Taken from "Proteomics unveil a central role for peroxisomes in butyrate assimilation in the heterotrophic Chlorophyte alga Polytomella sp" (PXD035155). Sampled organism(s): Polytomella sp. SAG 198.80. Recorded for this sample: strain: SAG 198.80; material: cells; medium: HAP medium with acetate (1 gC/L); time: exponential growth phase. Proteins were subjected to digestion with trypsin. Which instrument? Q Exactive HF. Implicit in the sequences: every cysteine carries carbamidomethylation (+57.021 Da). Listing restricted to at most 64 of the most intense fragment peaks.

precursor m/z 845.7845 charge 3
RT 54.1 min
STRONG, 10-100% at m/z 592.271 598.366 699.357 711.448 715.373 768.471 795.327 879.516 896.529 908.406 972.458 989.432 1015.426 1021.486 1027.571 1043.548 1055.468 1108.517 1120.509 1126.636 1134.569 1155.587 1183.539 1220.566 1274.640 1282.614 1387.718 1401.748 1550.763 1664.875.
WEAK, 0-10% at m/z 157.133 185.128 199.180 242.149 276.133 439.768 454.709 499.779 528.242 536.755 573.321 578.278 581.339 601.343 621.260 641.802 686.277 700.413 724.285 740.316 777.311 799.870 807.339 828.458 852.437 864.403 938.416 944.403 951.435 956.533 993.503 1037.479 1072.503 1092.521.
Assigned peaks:
157.13: internal AI-28
185.13: internal AI
199.18: a2
276.13: internal FQ
581.34: y6-17
598.37: y6
711.45: y7
768.47: y8
896.53: y9
993.50: a10
1021.49: b10
1027.57: y10
1126.64: y11
1134.57: b11
ID: ILPADSEHSAIFQVMQGLPVGGLR, 90%
Molecular formula: C113H183N31O33S
Theoretical neutral mass: 2534.3315 Da
Precursor error: +0.1 ppm
Share of listed intensity explained: 38%
Bonds covered: 8 of 23
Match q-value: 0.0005
Neutral mass: 2534.332 Da
Order taken from the database: I1-A10, F12-Q13, P19-R24